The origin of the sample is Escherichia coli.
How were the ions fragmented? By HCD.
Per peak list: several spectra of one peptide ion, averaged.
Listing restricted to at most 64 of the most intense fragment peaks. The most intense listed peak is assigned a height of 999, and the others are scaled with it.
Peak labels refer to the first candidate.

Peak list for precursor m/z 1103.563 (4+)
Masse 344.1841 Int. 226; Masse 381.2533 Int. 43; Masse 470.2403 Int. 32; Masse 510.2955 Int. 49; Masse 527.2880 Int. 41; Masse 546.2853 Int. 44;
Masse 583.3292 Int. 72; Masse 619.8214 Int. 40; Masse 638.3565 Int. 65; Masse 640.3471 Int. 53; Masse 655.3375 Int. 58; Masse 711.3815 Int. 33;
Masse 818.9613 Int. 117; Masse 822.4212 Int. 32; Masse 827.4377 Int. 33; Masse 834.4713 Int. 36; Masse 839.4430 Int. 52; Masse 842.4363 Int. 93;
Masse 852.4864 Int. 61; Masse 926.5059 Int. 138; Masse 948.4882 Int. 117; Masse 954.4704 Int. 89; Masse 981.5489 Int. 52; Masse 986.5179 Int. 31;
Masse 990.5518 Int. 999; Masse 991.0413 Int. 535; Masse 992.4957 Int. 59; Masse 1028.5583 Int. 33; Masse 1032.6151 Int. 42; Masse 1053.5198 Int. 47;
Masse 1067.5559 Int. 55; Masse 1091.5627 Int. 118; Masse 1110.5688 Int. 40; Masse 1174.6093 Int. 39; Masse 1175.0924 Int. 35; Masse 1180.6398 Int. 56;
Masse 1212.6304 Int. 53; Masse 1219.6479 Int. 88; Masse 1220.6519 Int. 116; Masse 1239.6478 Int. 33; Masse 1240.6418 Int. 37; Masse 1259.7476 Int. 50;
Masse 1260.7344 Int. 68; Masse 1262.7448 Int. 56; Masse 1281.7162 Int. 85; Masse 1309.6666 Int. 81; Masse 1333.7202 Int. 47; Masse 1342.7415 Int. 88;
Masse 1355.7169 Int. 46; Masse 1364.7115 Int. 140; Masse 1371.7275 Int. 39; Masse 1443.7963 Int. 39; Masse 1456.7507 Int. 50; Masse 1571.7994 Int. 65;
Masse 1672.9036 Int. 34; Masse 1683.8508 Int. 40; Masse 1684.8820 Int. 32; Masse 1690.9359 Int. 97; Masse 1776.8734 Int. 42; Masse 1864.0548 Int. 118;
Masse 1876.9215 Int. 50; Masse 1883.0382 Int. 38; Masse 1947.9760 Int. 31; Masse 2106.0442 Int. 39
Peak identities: {"470.2403": "y4", "583.3292": "y5 +L", "640.3471": "y6 +G", "711.3815": "y7 +A", "839.4430": "y8 +Q", "954.4704": "y9 +D", "1067.5559": "y10 +I", "1180.6398": "y11 +L", "1571.7994": "y14 +DFE", "1876.9215": "y17 +TGF", "1947.9760": "y18 +A", "2106.0442": "y20 +GT", "1053.5198": "y20++", "1174.6093": "y22++ +EL", "1364.7115": "y26++", "992.4957": "b9", "1091.5627": "b10 +V", "546.2853": "b10++", "619.8214": "b11++ +F", "1309.6666": "b12 +A", "655.3375": "b12++", "1456.7507": "b13 +F", "1683.8508": "b15 +NL", "842.4363": "b15++", "822.4212": "y8-NH3", "1355.7169": "y26-H2O++", "381.2533": "internal PAIV", "510.2955": "internal PAIVE", "1175.0924": "y22++ isotope", "1684.8820": "b15 isotope"}
Assignment: AFSQIKDAMVFAFNLPAIVELGTATGFDFELIDQAGLGHEK (confidence 98%)
Calculated monoisotopic mass: 4410.2246 Da | Matched intensity: 31% | Backbone bonds with an ion: 19 of 40 | Protein match: Multidrug efflux pump subunit AcrB (acrB, P31224) | Position in protein: 654-694 | Residues the ladder does not order: A1-M9, N14-L15, P16-V19, E20-L21, G22-T23, T25-F27, D28-E30, G38-K41